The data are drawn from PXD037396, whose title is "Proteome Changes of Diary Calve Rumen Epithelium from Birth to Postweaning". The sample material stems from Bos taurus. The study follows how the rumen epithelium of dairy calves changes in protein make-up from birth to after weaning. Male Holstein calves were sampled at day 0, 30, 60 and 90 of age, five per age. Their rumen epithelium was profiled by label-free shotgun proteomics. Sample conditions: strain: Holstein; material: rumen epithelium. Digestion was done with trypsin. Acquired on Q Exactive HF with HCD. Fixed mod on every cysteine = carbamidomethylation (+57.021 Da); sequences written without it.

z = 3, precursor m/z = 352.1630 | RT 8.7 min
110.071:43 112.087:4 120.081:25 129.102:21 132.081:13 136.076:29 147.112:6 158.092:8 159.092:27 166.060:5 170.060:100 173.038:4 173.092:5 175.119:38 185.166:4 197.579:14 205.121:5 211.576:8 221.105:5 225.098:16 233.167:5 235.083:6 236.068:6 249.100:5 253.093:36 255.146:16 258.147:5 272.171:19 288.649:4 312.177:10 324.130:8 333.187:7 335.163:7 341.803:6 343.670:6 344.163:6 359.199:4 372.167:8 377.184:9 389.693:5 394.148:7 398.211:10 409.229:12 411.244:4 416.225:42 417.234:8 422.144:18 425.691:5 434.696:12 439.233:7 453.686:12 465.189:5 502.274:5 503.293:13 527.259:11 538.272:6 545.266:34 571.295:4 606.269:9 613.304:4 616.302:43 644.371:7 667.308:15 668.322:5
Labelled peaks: 175.12: y1, 272.17: y2, 359.20: y3, 416.23: y4, 545.27: y5, 616.30: y6, 377.18: y7^2+, 434.70: y8^2+, 158.09: y1-NH3, 255.15: y2-NH3, 398.21: y4-H2O, 527.26: y5-H2O, 425.69: y8-H2O^2+, 324.13: int. DHA, 110.07: immonium H, 112.09: immonium R-NH3, 159.09: immonium W
Likeliest peptide: WDHAEGSPR - 0.99
PTMs: none; Monoisotopic mass: 1053.4628 Da; Error: +4.1 ppm; Cleavages seen: 8 of 8; Protein match: Collagen alpha-1(XII) chain (COL12A1, F1N401); Organism: Bos taurus; Observed mass: 1053.467 Da